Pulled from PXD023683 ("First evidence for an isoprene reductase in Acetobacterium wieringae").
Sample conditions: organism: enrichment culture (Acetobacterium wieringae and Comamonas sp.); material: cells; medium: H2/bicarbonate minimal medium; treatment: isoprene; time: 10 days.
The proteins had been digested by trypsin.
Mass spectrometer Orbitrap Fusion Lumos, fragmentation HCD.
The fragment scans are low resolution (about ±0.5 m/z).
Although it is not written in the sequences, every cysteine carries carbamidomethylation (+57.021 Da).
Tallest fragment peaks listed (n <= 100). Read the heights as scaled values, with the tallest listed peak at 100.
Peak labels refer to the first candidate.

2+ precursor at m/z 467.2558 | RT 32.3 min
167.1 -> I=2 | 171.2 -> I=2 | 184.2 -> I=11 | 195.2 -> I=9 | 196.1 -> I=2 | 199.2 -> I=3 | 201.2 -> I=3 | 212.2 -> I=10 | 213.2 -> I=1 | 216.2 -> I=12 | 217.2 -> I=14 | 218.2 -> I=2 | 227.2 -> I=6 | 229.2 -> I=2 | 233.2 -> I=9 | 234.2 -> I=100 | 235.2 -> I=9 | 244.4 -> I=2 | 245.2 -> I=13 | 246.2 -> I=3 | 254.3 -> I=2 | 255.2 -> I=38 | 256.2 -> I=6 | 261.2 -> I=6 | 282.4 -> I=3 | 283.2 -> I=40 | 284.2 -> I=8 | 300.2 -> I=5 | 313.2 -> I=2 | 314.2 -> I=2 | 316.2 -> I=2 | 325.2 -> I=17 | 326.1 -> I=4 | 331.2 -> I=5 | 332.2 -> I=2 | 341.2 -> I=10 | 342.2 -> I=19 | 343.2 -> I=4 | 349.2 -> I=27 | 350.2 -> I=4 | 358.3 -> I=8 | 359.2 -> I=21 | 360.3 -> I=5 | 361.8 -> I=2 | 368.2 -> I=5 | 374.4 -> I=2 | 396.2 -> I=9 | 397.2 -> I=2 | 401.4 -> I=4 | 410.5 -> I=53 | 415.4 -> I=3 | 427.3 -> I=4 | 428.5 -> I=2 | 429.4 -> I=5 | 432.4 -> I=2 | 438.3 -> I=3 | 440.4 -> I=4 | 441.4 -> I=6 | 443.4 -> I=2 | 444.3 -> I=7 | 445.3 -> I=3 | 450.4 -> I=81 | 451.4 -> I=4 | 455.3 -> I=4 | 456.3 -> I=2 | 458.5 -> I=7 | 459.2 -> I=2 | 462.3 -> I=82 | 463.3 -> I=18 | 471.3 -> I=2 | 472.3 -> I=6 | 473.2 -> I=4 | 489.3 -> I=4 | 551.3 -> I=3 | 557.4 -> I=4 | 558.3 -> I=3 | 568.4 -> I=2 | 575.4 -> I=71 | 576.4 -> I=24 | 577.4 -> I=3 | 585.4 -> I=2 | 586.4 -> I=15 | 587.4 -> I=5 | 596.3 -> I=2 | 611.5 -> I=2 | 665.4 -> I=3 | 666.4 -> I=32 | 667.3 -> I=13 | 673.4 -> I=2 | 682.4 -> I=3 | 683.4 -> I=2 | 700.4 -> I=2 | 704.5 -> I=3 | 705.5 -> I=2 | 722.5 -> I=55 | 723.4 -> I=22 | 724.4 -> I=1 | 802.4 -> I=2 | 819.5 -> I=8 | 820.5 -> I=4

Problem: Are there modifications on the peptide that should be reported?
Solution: No, none to report.

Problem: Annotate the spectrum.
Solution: 234.2 [y2+], 349.2 [y3+], 462.3 [y4+], 575.4 [y5+], 722.5 [y6+], 819.5 [y7+], 410.5 [y7++], 212.2 [b2+], 359.2 [b3+], 472.3 [b4+], 585.4 [b5+], 700.4 [b6+], 216.2 [y2-H2O+], 217.2 [y2-NH3+], 704.5 [y6-H2O+], 195.2 [b2-NH3+], 341.2 [b3-H2O+], 342.2 [b3-NH3+], 455.3 [b4-NH3+], 682.4 [b6-H2O+], 184.2 [a2+], 350.2 [y3+ isotope], 360.3 [b3+ isotope], 463.3 [y4+ isotope], 576.4 [y5+ isotope], 723.4 [y6+ isotope], 820.5 [y7+ isotope]

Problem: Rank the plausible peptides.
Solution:
* NPFILDSK, 99%

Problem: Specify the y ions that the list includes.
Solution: y2, y3, y4, y5, y6 and y7.

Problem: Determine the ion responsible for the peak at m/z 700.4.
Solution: m/z 700.4: b6+, the first 6 residues (NPFILD), charge 1+.

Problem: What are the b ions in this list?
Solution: b2, b3, b4, b5 and b6.

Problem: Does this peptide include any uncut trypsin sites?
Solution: No missed sites.